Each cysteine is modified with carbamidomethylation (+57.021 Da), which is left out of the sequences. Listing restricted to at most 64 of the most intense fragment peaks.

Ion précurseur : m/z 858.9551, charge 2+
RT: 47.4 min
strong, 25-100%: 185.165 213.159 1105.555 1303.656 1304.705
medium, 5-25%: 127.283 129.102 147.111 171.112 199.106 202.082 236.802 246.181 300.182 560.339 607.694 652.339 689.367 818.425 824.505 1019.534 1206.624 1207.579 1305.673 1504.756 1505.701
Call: VISNPTSSLEEGKEVK
Certainty: 0.99
Precursor error: +0.9 ppm
Intensity explained: 70%
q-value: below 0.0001
From protein: Uncharacterized protein (SP_0785, A0A0H2UPI5)
Peak annotations:
y1-H2O: 129.102
y1: 147.111
int PT-CO: 171.112
a2: 185.165
int PT: 199.106
int SN: 202.082
b2: 213.159
y2: 246.181
y5: 560.339
y12^2: 652.339
y7: 818.425
y10: 1105.555
y11: 1206.624
y12: 1303.656
y14: 1504.756

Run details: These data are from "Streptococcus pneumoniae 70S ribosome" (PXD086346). Sampled organism(s): Streptococcus pneumoniae TIGR4. Sample conditions: strain: TIGR4; material: purified 70S ribosome; genotype: wild type; extract: in-gel trypsin digest, three gel slices. The digesting enzyme was trypsin. Spectra from Q Exactive HF.